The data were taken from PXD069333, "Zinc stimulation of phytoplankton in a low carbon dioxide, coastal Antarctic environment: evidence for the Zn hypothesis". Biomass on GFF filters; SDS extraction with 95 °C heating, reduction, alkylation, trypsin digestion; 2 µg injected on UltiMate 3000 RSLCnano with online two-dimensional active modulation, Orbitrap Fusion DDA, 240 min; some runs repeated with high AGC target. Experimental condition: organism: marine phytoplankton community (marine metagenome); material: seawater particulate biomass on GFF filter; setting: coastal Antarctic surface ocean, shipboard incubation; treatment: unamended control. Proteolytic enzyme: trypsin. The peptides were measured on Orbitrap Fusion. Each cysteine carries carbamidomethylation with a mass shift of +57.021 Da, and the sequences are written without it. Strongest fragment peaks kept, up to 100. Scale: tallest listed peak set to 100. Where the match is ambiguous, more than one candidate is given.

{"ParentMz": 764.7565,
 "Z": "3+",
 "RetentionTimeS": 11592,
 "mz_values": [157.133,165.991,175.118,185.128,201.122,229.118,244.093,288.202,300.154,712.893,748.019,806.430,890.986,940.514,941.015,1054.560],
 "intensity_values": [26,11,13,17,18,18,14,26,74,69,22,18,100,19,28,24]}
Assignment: AIDLVAVADQRPIEALEAELR (90%)
Mods: none; Monoisotopic mass: 2291.2485 Da; Order not shown by the fragments: A1-I2, V5-D9, Q10-E19
What each peak is: {"b3": 300.154, "y12++": 712.893, "y17++ 13C": 941.015, "a2": 157.133, "y2": 288.202, "y19++": 1054.560, "y17++": 940.514, "internal ID": 229.118, "internal ID-CO": 201.122, "b2": 185.128, "internal DQ": 244.093, "y1": 175.118}